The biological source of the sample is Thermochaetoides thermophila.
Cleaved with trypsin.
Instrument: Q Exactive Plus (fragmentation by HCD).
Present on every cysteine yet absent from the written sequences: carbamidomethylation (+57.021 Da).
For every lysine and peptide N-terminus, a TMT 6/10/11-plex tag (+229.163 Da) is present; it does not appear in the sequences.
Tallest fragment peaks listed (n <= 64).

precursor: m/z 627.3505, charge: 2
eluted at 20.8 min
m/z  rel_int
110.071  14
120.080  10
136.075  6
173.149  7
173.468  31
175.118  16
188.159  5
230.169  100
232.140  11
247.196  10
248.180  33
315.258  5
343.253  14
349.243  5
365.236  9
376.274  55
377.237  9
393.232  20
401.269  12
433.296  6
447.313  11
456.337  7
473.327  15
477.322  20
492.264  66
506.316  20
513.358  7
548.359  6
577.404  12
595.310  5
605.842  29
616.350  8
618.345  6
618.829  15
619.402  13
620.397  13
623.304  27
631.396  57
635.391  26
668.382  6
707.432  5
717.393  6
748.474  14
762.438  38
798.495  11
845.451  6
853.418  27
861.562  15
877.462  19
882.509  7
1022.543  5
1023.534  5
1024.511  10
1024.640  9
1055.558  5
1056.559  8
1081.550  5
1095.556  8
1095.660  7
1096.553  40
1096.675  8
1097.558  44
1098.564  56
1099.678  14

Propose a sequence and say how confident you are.
FDMPSAK - high

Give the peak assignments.
120.080  Imm-F
230.169  intact tag
349.243  a1
376.274  y1
377.237  b1
447.313  y2
492.264  b2
595.310  a3
618.345  p-H2O 2+
623.304  b3
631.396  y4
762.438  y5
877.462  y6

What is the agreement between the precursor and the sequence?
The deviation from the calculated m/z of 627.3518 is -2.1 ppm.

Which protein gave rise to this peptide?
Vps41 beta-propeller domain-containing protein (CTHT_0020120, G0S390, Chaetomium thermophilum), residues 1174 to 1180.